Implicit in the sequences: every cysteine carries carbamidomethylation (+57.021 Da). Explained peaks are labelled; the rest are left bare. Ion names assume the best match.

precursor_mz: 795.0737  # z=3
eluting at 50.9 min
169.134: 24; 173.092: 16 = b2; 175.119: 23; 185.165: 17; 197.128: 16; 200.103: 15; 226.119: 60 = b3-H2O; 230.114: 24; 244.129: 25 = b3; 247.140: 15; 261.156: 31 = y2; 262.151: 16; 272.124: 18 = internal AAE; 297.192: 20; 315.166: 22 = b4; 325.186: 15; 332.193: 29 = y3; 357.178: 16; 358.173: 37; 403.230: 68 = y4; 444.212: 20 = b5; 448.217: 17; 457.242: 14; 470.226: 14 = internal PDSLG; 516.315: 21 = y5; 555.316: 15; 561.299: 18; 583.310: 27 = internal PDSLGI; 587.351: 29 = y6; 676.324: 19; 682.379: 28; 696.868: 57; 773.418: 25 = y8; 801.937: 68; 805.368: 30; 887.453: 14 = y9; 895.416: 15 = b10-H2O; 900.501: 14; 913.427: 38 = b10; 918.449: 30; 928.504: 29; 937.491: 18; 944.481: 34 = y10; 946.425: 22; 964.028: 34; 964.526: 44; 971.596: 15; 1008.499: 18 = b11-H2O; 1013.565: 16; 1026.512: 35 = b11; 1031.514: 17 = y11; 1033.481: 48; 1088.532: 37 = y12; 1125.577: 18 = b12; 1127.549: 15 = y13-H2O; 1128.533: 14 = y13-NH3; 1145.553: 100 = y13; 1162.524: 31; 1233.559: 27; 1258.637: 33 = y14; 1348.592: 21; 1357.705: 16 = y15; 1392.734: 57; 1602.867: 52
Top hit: ATAAEPDSLGIVIGGSGNGEAIAANK (prob. 0.99)
Modified residues: none; Molecular formula: C100H167N29O38; Theoretical neutral mass: 2382.2027 Da; Intensity explained: 46%; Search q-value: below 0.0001; Observed mass: 2382.199 Da
Likely interfering peptide: AGLDAEDLEDLGESR [z=2] - y1 175.119, y2 262.151, b4 357.178, y4 448.217, y5 561.299, y6 676.324, y7 805.368, y8 918.449, y9 1033.481, y10 1162.524, y11 1233.559, y12 1348.592

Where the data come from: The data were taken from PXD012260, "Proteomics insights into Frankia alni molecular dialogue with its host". Sample source (organism): Frankia alni ACN14a. Sample conditions: strain: ACN14a. The protein sample was treated with trypsin for digestion. Data acquired on Q Exactive.